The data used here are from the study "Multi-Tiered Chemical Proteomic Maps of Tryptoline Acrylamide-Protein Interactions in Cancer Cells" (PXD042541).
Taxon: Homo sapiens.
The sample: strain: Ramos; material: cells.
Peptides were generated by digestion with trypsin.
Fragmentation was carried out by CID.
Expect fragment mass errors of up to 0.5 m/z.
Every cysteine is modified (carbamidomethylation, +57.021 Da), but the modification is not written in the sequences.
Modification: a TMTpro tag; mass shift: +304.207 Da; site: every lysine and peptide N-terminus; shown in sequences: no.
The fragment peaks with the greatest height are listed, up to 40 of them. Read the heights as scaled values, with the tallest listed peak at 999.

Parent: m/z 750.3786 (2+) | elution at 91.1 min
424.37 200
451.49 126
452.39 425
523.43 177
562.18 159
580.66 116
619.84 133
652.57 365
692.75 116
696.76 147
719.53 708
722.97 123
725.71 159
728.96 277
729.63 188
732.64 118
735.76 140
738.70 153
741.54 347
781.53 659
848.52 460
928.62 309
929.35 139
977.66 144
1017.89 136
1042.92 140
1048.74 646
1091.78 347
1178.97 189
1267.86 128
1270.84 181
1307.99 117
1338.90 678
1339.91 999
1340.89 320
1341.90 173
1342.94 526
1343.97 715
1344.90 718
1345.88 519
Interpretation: FAEEFYSFR
ID confidence: 0.99
Next best: none close
Modifications: only the fixed ones
Formula: C66[13C]7H99N13[15N]2O19
Precursor mass error: +0.6 ppm
Intensity explained: 39%
Source protein: Cell division cycle-associated 7-like protein (CDCA7L, Q96GN5)
Residues: 293-301
Protein's organism: Homo sapiens
Interpreted peaks: 424.37 [a1], 452.39 [b1], 523.43 [b2], 652.57 [b3], 719.53 [y5], 741.54 [p-H2O^2], 781.53 [b4], 848.52 [y6], 928.62 [b5], 977.66 [y7], 1048.74 [y8], 1091.78 [b6]